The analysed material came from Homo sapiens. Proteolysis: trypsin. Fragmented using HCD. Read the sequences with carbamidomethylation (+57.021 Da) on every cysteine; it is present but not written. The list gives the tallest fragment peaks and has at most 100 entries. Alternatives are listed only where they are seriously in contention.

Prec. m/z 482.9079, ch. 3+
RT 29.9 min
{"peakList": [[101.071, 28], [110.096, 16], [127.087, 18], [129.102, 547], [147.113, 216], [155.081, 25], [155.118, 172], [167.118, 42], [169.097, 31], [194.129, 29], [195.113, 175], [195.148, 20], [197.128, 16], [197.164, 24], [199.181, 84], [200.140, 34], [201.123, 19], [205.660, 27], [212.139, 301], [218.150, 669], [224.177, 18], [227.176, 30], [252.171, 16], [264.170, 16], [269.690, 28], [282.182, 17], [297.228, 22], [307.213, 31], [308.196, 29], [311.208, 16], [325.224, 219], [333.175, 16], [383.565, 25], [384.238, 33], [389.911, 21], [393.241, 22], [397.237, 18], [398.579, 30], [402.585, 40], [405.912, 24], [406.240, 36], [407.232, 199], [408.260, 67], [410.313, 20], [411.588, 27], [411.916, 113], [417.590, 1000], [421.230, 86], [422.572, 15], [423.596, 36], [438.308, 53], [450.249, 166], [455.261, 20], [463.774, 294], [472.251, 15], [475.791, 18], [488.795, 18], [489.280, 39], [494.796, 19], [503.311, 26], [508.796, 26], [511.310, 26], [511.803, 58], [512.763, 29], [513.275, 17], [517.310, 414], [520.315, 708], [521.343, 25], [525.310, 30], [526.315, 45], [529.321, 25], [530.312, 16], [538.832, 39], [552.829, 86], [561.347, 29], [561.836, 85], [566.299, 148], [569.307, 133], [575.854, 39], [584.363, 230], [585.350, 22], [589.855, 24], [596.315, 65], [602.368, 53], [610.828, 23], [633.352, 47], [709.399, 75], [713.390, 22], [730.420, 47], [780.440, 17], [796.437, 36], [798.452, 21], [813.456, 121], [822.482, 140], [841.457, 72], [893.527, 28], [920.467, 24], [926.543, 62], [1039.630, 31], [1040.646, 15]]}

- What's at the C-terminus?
  Lysine, K.

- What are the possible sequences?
  T[+79.9663]KLIT[+79.9663]QLRDAK (confidence 0.99)

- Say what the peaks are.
  147.113 = y_1, 218.150 = y_2, 333.175 = y_3, 489.280 = y_4, 602.368 = y_5, 730.420 = y_6, 512.763 = y_8(2+), 569.307 = y_9(2+), 633.352 = y_10(2+), 422.572 = y_10(3+), 129.102 = y_1-18, 200.140 = y_2-18, 201.123 = y_2-17, 472.251 = y_4-17, 713.390 = y_6-17, 813.456 = y_7-98, 407.232 = y_7-98(2+), 926.543 = y_8-98, 463.774 = y_8-98(2+), 1039.630 = y_9-98, 520.315 = y_9-98(2+), 212.139 = b_2-98, 325.224 = b_3-98, 438.308 = b_4-98, 566.299 = b_9-98(2+), 450.249 = prec-98(3+), 199.181 = internal LI-28, 227.176 = internal LI, 513.275 = internal QLRD, 101.071 = immonium Q